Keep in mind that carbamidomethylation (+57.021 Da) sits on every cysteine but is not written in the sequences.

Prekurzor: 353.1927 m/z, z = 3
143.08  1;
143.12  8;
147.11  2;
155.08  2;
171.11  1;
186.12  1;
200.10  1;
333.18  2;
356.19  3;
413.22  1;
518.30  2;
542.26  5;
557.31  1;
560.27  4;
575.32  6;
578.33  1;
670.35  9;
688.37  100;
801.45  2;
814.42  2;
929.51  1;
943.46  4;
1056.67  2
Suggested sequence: AQGLEAELAR (fairly confident)
Modified residues: none
Elemental formula: C44H76N14O16
Monoisotopic mass: 1056.5564 Da
Precursor error: -0.1 ppm
Share of listed intensity explained: 75%
Backbone bonds with an ion: 3 of 9
Protein: Rootletin (CROCC, Q5TZA2)
Organism: Homo sapiens
Stretches of unproven order: A1-Q2, E5-R10
Annotated peaks:
m/z 143.12: GL-CO internal
m/z 171.11: GL internal
m/z 200.10: b_2
m/z 670.35: y_6-H2O
m/z 688.37: y_6
m/z 801.45: y_7

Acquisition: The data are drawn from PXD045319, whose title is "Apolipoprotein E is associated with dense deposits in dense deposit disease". The sample was prepared from Homo sapiens. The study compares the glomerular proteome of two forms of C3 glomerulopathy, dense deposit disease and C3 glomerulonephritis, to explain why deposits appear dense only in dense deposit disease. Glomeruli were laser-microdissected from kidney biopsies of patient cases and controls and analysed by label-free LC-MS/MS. The sample: material: laser-microdissected glomeruli (FFPE kidney biopsy); clinical group: dense deposit disease. The protease used was trypsin.